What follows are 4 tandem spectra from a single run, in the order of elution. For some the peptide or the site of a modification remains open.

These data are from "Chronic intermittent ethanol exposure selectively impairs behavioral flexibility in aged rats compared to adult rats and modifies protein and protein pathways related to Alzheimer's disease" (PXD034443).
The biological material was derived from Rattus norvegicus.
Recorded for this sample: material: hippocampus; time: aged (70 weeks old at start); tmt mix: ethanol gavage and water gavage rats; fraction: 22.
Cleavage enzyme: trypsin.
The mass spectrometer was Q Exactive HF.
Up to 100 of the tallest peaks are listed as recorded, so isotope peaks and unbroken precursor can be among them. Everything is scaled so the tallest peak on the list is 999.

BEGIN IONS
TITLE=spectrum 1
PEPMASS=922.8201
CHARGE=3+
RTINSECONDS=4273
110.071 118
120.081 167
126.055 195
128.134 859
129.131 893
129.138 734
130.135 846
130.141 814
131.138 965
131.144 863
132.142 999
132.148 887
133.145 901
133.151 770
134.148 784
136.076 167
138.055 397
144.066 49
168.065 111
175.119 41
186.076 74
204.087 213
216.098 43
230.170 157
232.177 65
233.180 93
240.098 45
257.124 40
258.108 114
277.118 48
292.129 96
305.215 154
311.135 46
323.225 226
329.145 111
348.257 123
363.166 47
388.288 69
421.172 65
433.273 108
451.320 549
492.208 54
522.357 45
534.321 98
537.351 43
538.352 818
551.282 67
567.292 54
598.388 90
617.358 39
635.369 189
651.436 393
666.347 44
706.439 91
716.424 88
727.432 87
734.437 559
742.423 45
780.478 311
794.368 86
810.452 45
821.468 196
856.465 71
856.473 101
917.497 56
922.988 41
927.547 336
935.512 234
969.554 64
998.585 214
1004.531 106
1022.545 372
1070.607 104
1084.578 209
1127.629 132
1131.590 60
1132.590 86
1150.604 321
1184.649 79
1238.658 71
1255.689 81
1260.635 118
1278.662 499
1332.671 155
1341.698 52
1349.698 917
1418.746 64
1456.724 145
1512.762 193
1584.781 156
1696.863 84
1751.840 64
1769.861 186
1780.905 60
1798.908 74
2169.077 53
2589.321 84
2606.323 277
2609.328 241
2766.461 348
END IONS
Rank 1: no peptide assigned

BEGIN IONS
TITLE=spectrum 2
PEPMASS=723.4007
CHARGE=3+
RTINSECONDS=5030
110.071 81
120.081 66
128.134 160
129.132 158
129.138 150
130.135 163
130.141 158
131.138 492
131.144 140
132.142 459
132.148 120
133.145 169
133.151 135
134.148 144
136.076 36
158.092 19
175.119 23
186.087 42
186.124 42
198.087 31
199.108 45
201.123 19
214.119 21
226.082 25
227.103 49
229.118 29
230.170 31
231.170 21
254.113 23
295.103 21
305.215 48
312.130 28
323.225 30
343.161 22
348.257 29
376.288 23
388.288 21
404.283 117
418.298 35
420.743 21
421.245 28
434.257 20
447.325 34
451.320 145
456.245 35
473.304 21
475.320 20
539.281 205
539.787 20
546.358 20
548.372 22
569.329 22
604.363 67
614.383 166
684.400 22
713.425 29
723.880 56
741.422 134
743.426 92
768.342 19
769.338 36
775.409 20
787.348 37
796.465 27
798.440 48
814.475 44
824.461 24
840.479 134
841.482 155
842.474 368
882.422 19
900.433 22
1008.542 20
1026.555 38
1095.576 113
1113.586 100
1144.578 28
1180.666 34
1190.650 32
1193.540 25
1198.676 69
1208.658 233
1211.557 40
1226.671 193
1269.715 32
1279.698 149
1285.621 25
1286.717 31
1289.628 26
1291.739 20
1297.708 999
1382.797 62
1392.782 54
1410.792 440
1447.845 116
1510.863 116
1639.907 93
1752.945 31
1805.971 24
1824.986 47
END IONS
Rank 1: no peptide assigned

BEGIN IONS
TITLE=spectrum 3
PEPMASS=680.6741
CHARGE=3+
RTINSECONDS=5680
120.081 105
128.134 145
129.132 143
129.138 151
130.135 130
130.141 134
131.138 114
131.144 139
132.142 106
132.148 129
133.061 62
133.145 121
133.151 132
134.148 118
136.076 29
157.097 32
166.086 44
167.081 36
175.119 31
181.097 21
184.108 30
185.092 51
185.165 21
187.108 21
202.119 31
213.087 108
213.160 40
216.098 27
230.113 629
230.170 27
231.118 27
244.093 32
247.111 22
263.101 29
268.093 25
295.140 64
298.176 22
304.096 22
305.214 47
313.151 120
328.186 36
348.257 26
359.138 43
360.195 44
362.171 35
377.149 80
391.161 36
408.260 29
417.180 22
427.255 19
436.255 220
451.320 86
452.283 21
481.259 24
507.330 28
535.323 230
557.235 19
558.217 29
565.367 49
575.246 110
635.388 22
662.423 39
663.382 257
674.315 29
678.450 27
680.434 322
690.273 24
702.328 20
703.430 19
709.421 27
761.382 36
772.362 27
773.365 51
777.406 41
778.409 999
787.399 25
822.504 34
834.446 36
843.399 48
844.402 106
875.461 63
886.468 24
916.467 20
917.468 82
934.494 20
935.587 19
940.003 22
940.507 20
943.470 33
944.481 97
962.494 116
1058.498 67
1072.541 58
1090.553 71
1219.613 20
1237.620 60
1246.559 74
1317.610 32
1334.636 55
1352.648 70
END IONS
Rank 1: none found

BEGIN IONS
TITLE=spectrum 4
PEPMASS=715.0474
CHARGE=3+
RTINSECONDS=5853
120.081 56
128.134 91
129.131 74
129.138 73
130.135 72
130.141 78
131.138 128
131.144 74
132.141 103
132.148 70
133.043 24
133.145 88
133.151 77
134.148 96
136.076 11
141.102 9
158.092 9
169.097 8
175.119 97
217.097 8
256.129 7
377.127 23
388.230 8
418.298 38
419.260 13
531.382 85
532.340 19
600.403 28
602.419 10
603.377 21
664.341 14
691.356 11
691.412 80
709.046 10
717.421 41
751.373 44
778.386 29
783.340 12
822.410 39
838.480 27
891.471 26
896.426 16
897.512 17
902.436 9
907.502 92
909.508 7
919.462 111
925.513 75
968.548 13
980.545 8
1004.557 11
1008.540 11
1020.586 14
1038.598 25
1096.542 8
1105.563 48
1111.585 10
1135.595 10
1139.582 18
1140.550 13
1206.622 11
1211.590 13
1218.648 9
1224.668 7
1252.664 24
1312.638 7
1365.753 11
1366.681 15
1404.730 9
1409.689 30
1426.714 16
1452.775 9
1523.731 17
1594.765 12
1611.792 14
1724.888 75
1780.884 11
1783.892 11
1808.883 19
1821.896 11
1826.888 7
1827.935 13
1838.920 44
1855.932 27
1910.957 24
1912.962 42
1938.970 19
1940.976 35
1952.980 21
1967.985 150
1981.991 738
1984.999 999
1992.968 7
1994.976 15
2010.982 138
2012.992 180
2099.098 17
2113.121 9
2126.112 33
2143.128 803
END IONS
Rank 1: unidentified